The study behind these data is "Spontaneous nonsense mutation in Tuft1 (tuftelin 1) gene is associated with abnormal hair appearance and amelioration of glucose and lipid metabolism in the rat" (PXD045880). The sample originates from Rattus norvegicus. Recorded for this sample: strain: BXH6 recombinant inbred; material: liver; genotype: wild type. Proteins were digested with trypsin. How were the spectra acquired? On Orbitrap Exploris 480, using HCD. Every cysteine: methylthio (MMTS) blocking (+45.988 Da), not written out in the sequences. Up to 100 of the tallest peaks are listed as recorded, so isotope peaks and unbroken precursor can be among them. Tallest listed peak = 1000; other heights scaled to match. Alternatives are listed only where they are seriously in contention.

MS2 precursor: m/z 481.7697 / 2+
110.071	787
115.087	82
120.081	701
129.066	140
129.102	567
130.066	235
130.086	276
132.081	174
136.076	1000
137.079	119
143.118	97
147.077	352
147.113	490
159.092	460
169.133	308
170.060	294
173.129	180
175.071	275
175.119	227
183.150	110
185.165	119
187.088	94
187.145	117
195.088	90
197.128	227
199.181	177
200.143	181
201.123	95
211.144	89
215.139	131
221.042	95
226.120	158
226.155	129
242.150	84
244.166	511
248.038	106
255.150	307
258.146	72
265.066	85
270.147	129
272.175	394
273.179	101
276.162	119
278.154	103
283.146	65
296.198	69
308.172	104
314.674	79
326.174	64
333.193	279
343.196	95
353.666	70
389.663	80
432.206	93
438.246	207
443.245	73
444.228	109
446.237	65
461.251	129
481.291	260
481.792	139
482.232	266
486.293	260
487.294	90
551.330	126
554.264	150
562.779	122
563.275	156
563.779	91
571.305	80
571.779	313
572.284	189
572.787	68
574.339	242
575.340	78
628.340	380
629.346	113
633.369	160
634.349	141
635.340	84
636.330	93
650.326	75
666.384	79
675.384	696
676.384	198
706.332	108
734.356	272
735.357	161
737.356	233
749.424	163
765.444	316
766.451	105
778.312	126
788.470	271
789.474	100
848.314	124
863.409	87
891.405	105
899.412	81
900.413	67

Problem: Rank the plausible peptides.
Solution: SSLTLQWK
How sure: almost certain, 99%
Competing matches: none in contention

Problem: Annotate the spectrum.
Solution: y1-18 at 129.102; y1-17 at 130.086; a2 at 147.077; y1 at 147.113; immonium W at 159.092; b2 at 175.071; b3-18 at 270.147; y2 at 333.193; int TLQ at 343.196; y3-17 at 444.228; y3 at 461.251; y4 at 574.339; y4 iso1 at 575.340; y5 at 675.384; y5 iso1 at 676.384; y6 at 788.470; y6 iso1 at 789.474

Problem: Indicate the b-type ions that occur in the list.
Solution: b2.

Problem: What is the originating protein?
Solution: Fibronectin type III domain containing 3B (Fndc3b, A0ABK0LL52), residues 396 to 403.